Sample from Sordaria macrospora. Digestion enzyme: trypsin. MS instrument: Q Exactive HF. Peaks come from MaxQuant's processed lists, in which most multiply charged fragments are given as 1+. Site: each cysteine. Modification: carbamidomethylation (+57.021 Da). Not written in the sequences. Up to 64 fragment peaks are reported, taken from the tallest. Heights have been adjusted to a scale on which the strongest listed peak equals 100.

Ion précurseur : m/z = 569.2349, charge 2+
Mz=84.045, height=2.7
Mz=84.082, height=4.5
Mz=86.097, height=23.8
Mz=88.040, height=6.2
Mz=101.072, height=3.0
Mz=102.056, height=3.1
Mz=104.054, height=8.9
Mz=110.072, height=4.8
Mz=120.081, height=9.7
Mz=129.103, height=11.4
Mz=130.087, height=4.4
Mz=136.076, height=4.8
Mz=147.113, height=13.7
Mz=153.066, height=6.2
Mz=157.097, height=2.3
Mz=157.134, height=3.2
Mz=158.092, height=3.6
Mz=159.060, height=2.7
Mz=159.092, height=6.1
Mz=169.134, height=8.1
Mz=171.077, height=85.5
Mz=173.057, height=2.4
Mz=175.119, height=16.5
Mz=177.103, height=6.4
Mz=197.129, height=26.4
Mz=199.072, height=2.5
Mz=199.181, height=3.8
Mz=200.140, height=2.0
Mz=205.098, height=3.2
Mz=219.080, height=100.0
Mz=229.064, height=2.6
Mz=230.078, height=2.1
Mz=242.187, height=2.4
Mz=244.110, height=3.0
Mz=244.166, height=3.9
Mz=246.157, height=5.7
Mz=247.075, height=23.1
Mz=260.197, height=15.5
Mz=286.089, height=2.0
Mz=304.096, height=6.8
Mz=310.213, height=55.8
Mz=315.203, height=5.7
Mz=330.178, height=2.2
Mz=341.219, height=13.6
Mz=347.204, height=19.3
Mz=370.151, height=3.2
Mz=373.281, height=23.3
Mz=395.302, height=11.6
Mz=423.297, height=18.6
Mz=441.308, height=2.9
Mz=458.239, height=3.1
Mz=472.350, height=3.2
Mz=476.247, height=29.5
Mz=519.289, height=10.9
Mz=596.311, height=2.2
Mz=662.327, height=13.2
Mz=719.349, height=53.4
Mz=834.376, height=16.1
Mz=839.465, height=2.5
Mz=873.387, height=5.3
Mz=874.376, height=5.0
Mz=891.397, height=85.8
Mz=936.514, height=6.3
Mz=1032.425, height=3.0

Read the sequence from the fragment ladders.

Taking the precursor at m/z 569.2349 with its charge of 2+, we get a neutral mass of 1136.455 Da.

Beginning at water plus a proton (19.018), read the y ions from the C-terminus:
y1 175.119: +156.101 = R
y2 246.157: +71.038 = A
y3 347.204: +101.047 = T
y4 476.247: +129.043 = E
y5 662.327: +186.080 = W
y6 719.349: +57.022 = G
y7 834.376: +115.027 = D
y8 891.397: +57.021 = G
Final y -> MH+: 246.07 = a gap consistent with D + M

b fragments, read from the N-terminus, starting with one proton (1.007):
b2 247.075: +246.068 = a gap consistent with D + M
b3 304.096: +57.021 = G

So far the sequence reads <246.068>GDGWETAR, with masses in place of the unread parts.

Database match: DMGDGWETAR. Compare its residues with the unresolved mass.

246.068 = DM (calculated 246.067)
Whole peptide: calculated 1136.456 Da, measured 1136.455.

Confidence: 0.99
Annotated peaks: 84.045 [imm(E-H2O)]; 88.040 [a1]; 102.056 [imm(E)]; 104.054 [imm(M)]; 158.092 [y1-NH3]; 159.092 [imm(W)]; 173.057 [internal GD]; 175.119 [y1]; 219.080 [a2]; 229.064 [b2-H2O]; 230.078 [internal GDG]; 244.110 [internal GW]; 246.157 [y2]; 247.075 [b2]; 286.089 [b3-H2O]; 304.096 [b3]; 330.178 [y3-NH3]; 347.204 [y3]; 458.239 [y4-H2O]; 476.247 [y4]; 662.327 [y5]; 719.349 [y6]; 834.376 [y7]; 873.387 [y8-H2O]; 874.376 [y8-NH3]; 891.397 [y8]